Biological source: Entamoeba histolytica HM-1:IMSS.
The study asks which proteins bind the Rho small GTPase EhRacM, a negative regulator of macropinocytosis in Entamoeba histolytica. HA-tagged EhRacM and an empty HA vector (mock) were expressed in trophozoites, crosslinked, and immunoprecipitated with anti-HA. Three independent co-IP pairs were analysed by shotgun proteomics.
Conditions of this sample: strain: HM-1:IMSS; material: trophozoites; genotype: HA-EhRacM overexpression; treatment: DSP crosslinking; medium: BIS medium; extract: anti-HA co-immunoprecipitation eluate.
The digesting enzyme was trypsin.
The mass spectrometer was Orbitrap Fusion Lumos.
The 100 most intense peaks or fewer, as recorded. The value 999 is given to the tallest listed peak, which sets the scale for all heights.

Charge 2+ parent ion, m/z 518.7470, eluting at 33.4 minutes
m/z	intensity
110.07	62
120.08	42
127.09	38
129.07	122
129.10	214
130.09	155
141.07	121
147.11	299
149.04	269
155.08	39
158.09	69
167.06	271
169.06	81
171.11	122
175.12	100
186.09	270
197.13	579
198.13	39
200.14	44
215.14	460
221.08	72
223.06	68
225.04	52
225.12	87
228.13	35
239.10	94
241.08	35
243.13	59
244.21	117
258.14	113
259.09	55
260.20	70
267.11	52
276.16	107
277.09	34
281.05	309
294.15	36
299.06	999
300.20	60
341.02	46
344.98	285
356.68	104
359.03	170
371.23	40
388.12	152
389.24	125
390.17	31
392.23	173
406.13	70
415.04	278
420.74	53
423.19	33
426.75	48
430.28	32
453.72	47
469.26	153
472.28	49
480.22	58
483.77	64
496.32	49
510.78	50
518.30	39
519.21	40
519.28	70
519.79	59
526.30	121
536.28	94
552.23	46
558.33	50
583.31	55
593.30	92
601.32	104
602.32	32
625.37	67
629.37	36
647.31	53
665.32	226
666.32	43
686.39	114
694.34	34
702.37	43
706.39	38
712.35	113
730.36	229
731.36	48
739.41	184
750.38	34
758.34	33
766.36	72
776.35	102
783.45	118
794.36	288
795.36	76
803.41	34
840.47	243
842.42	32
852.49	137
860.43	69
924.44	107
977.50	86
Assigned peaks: 129.10 -> y1-H2O | 130.09 -> y1-NH3 | 147.11 -> y1 | 215.14 -> a2 | 225.12 -> b2-H2O | 243.13 -> b2 | 258.14 -> y2-H2O | 276.16 -> y2 | 371.23 -> y3-H2O | 389.24 -> y3 | 472.28 -> y4-CH4SO | 536.28 -> y4 | 601.32 -> y5-CH4SO | 602.32 -> y5-CH4SO M+1 | 647.31 -> y5-H2O | 665.32 -> y5 | 666.32 -> y5 M+1 | 730.36 -> y6-CH4SO | 731.36 -> y6-CH4SO M+1 | 776.35 -> y6-H2O | 794.36 -> y6 | 795.36 -> y6 M+1
Leading candidate: EIEEM(+15.99)IEK (confident)
Modifications: oxidation on M5
Chemical formula: C43H73N9O18S
Calculated mass: 1035.4794 Da
Mass error: +0.0 ppm
Bond coverage: 6 of 7
Organism: Entamoeba histolytica
Stretches of unproven order: E1-I2